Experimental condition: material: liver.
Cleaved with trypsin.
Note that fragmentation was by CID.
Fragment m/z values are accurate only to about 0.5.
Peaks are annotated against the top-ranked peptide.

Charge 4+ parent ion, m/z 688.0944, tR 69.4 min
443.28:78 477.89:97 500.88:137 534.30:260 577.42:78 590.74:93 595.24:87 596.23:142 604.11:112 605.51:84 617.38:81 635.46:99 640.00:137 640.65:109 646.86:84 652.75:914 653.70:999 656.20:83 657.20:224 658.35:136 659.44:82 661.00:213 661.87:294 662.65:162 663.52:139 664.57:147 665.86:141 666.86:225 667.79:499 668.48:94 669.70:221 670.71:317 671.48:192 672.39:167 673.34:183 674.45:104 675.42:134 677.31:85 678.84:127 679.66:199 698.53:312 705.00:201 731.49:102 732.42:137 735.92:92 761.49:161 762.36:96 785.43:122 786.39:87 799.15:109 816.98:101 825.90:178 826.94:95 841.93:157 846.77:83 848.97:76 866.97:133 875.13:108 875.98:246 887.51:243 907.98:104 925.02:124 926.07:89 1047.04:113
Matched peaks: {"640.65": "y12++", "705.00": "y13++ +E", "761.49": "y14++ +L", "825.90": "y15++ +E", "925.02": "y17++ +VV", "1047.04": "y19++ +PF", "698.53": "y19+++", "657.20": "b5", "500.88": "b8++ +PFV", "735.92": "b12++", "785.43": "b13++ +V", "841.93": "b14++ +L"}
Top candidate: (cam)-RDVQTPFVVELEVLDGHEPDGGQR 0.50; RD(cam)VQTPFVVELEVLDGHEPDGGQR 0.10
The fragments leave the site open.
Neutral mass: 2748.348 Da